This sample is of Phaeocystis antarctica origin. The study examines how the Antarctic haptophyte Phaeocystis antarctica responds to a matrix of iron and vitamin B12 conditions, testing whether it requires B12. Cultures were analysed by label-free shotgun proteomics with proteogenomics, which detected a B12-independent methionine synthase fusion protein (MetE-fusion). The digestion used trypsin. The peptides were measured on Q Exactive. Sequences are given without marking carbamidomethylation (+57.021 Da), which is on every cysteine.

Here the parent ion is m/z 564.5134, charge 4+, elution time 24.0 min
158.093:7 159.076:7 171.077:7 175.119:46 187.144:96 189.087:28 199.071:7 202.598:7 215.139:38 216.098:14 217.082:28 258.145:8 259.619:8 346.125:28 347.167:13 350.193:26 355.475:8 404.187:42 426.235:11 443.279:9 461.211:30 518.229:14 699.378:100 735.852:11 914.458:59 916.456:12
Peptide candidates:
1. SEEIKQEEPRPGEGGGGGGGGDR: 0.90
Formula: C89H143N31O38 | Calculated mass: 2254.0210 Da | Precursor error: +1.5 ppm | Explained intensity: 39% | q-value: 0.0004 | Organism: Phaeocystis antarctica | Order not fixed by the main ion series: S1-E2, I4-G17, G21-D22
Peak identities: y1 = 175.119, y4 = 404.187, y5 = 461.211, b3 = 346.125, b2 = 217.082, a2 = 189.087, y6 = 518.229, y3 = 347.167, y6++ = 259.619, y1-NH3 = 158.093, y4++ = 202.598, b2-H2O = 199.071